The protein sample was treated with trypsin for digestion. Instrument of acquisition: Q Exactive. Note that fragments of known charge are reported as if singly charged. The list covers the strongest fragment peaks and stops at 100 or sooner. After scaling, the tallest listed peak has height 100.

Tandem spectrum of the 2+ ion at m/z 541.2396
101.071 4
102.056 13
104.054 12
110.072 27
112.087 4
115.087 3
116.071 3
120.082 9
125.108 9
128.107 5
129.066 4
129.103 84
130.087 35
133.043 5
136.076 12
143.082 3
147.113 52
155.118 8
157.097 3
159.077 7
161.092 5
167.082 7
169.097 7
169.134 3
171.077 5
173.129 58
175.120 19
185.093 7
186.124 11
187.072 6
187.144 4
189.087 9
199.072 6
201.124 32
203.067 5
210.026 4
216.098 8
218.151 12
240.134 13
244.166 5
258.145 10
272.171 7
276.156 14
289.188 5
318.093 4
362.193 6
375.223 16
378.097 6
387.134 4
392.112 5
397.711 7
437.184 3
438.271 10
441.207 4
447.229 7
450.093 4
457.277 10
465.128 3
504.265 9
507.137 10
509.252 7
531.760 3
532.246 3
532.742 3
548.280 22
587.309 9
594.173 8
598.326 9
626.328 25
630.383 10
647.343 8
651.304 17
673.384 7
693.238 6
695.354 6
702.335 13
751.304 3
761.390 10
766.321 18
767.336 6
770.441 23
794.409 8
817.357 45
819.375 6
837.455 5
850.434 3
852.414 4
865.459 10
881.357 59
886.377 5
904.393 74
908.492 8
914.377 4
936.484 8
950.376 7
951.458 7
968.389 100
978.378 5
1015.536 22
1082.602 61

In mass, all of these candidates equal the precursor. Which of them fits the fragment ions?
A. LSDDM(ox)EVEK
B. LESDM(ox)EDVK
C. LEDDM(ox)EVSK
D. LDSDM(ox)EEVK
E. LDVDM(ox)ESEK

Select A (LSDDM(ox)EVEK).

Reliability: 0.99
Marked peaks: 147.11 [y1], 276.16 [y2], 375.22 [y3], 504.27 [y4], 651.30 [y5], 881.36 [y7], 968.39 [y8], 201.12 [b2], 129.10 [y1-H2O], 130.09 [y1-NH3], 258.15 [y2-H2O], 587.31 [y5-CH4SO], 702.34 [y6-CH4SO], 817.36 [y7-CH4SO], 904.39 [y8-CH4SO], 950.38 [y8-H2O], 173.13 [a2], 318.09 [SDD internal], 378.10 [DDM(ox) internal], 392.11 [DM(ox)E internal], 465.13 [SDDM(ox) internal], 507.14 [DDM(ox)E internal], 102.06 [imm E], 104.05 [imm M]